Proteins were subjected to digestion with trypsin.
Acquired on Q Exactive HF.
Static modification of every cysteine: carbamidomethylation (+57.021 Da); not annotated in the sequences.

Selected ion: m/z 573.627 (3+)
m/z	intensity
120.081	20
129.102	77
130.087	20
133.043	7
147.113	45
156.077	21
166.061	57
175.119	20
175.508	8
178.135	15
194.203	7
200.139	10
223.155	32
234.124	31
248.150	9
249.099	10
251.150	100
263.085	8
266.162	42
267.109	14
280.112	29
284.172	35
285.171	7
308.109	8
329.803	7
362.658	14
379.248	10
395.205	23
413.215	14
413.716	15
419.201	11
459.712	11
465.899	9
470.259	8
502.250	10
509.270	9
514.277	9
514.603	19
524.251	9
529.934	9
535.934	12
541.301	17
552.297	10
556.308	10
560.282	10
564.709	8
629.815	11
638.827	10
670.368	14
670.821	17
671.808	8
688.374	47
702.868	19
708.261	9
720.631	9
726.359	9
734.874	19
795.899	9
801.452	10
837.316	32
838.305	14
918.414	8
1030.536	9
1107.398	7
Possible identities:
1) LHKYM(ox)DNIFKEHK - very strong, 99%
PTMs: oxidation on M5
Monoisotopic mass: 1717.8610 Da
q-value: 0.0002
Ions assigned: 147.113 is y1 | 284.172 is y2 | 413.215 is y3 | 688.374 is y5 | 1030.536 is y8 | 670.821 is y10++ | 734.874 is y11++ | 535.934 is y12+++ | 251.150 is b2 | 379.248 is b3 | 918.414 is b7 | 459.712 is b7++ | 129.102 is y1-H2O | 130.087 is y1-NH3 | 266.162 is y2-H2O | 395.205 is y3-H2O | 670.368 is y5-H2O | 702.868 is y11-CH4SO++ | 726.359 is y11-NH3++ | 223.155 is a2 | 552.297 is prec-CH4SO+++ | 249.099 is int EH-H2O | 267.109 is int EH | 120.081 is imm F